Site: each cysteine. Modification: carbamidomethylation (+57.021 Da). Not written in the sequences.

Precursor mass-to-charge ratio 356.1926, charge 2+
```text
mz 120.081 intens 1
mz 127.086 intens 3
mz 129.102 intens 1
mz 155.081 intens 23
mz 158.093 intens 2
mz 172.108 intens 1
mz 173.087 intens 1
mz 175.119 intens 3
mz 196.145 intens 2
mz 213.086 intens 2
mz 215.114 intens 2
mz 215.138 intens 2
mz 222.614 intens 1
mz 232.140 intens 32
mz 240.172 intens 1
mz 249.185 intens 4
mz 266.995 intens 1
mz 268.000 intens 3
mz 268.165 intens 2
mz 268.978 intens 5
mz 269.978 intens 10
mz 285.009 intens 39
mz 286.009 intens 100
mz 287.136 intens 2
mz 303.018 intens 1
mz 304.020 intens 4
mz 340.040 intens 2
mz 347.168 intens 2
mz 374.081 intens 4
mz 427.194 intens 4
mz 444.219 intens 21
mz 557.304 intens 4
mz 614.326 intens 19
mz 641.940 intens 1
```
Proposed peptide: GPLPDGR
Conf.: favoured, 70%
Alternative assignments: -
Neutral mass: 710.371 Da
Interpreted peaks:
- y2, 232.140
- b2, 155.081
- y4, 444.219
- y4-NH3, 427.194
- y5, 557.304
- a2, 127.086
- y1, 175.119
- y3, 347.168
- b3, 268.165
- y1-NH3, 158.093
- y2-NH3, 215.114
- a3, 240.172
- y4++, 222.614

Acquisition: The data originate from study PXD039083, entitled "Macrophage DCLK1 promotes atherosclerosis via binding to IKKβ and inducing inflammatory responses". The sample analysed here came from Homo sapiens. Experimental condition: strain: HEK293T; material: cell lysate immunoprecipitate; genotype: Flag-DCLK1 overexpression; extract: co-immunoprecipitation. Proteins were digested with trypsin. Precursors were fragmented using HCD; instrument: Q Exactive Plus.